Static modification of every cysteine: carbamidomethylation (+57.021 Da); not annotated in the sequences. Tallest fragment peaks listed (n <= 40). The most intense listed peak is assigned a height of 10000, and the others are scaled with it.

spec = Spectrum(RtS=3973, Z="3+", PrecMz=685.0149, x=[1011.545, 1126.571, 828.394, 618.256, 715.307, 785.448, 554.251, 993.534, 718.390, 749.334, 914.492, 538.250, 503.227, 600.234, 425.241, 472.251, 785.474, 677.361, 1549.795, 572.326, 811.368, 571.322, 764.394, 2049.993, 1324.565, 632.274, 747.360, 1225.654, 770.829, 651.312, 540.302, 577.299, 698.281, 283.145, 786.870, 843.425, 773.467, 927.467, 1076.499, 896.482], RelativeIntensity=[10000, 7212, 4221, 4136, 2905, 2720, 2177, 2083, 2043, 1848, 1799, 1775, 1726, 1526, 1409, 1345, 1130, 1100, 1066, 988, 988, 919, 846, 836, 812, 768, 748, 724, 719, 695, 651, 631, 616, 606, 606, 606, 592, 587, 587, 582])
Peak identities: {"472.251": "y4", "571.322": "y5", "785.448": "y7", "914.492": "y8", "1011.545": "y9", "1126.571": "y10", "1225.654": "y11", "718.390": "y13++", "896.482": "y16++", "503.227": "b4", "618.256": "b5", "715.307": "b6", "828.394": "b7", "927.467": "b8", "993.534": "y9-H2O", "600.234": "b5-H2O", "651.312": "b6-CH4SO", "698.281": "b6-NH3", "764.394": "b7-CH4SO", "811.368": "b7-NH3", "425.241": "internal-DPLV", "540.302": "internal-PETIV", "677.361": "internal-PETIVH"}
First choice: M[+15.9949]NLQDPLVDPETIVHSTK
Posterior probability: 99%
Other contenders: none found
PTMs: oxidation on M1; Monoisotopic mass: 2052.0198 Da; Bond coverage: 11 of 17; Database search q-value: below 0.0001; Neutral mass: 2052.023 Da

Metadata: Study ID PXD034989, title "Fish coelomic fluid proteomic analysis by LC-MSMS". The sample was digested using trypsin. Instrument of acquisition: timsTOF Pro.